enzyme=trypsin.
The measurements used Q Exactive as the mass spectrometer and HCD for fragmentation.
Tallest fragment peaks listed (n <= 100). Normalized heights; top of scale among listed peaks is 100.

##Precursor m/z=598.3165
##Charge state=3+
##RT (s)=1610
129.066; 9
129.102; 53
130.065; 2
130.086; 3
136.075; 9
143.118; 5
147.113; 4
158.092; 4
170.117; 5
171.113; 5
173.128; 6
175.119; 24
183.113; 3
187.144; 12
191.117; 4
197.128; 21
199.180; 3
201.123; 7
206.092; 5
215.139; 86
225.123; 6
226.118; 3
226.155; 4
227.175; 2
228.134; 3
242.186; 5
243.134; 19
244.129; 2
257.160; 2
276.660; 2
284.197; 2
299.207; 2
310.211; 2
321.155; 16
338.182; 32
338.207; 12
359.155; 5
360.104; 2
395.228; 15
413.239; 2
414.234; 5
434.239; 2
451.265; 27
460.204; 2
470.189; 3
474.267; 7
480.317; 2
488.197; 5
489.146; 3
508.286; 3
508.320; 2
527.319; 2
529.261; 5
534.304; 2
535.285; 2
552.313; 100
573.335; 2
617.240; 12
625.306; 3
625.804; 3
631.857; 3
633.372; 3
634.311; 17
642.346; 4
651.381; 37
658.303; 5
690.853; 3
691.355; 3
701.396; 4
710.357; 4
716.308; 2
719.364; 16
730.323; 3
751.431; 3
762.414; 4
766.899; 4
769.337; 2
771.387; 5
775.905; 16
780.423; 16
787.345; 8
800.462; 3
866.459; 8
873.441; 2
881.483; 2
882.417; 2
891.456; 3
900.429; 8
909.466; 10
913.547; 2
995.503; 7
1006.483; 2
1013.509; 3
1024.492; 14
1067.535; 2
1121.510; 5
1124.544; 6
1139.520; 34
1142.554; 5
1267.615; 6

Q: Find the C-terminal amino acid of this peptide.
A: R, that is, arginine.

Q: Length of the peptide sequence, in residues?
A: 15 residues long.

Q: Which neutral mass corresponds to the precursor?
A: Result 1791.928 Da; calc: (m/z − 1.00728) × 3.

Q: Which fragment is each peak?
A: 175.119 = y1 +R, 338.182 = y2 +Y, 451.265 = y3 +I, 552.313 = y4 +T, 276.660 = y4++, 651.381 = y5 +V, 780.423 = y6 +E, 909.466 = y7 +E, 1024.492 = y8 +D, 1139.520 = y9 +D, 1267.615 = y10 +K, 634.311 = y10++, 690.853 = y11++ +L, 719.364 = y12++ +G, 775.905 = y13++ +L, 243.134 = b2 +EI, 413.239 = b4 +LG, 1013.509 = b9, 1142.554 = b10 +E, 158.092 = y1-NH3, 321.155 = y2-NH3, 434.239 = y3-NH3, 534.304 = y4-H2O, 535.285 = y4-NH3, 633.372 = y5-H2O, 762.414 = y6-H2O, 891.456 = y7-H2O, 1006.483 = y8-H2O, 1121.510 = y9-H2O, 625.306 = y10-H2O++, 710.357 = y12-H2O++, 766.899 = y13-H2O++, 225.123 = b2-H2O, 338.207 = b3-H2O, 395.228 = b4-H2O, 751.431 = b7-H2O, 866.459 = b8-H2O, 995.503 = b9-H2O, 1124.544 = b10-H2O, 215.139 = a2, 143.118 = internal LG-CO, 171.113 = internal LG, 173.128 = internal VT-CO, 183.113 = internal VT-H2O, 201.123 = internal VT, 242.186 = internal LK, 244.129 = internal KD, 284.197 = internal ILG, 299.207 = internal GLK, 359.155 = internal KDD, 360.104 = internal DDE, 414.234 = internal GLKD, 488.197 = internal KDDE, 489.146 = internal DDEE, 136.075 = Y immonium, 625.804 = y10-H2O++ M+1, 691.355 = y11++ M+1

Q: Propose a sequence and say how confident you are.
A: EILGLKDDEEVTIYR (99%)
Probable second peptide in the scan: LINNGQQILVQVPTTR, charge 3, m/z 598.68; its peaks: 227.175 = b2, 474.267 = y4, 573.335 = y5, 701.396 = y6, 800.462 = y7, 881.483 = b8, 913.547 = y8